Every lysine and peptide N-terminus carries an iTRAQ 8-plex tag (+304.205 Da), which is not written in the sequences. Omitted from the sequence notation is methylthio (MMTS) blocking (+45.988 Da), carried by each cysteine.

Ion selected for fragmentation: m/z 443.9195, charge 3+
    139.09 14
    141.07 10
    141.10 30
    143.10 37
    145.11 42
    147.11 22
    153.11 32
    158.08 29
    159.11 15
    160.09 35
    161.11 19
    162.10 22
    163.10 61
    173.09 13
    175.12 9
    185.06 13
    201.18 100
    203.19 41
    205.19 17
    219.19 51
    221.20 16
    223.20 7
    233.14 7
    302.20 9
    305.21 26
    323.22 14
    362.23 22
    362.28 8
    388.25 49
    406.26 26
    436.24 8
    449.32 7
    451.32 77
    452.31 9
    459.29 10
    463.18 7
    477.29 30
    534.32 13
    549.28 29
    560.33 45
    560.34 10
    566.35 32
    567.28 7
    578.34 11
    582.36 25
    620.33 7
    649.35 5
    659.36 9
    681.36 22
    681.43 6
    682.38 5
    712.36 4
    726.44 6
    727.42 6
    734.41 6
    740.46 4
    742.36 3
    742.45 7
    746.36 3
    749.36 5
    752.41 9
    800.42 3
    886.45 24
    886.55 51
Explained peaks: 451.32: y1, 566.35: y2, 681.36: y3, 752.41: y4, 406.26: b1, 477.29: b2, 578.34: b3, 734.41: y4-H2O, 459.29: b2-H2O, 560.34: b3-H2O
Plausible peptides:
1. TATADDK - almost certain, 99%
Monoisotopic mass: 1328.7397 Da
Error: -2.3 ppm
Intensity explained: 18%
Backbone bonds with an ion: 6 of 6
Measured neutral mass: 1328.737 Da
Order taken from the database: none

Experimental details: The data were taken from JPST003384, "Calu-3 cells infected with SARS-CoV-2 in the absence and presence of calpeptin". Source species: Homo sapiens. The sample: strain: Calu-3; material: cells. enzyme=trypsin. Measured on TripleTOF 5600.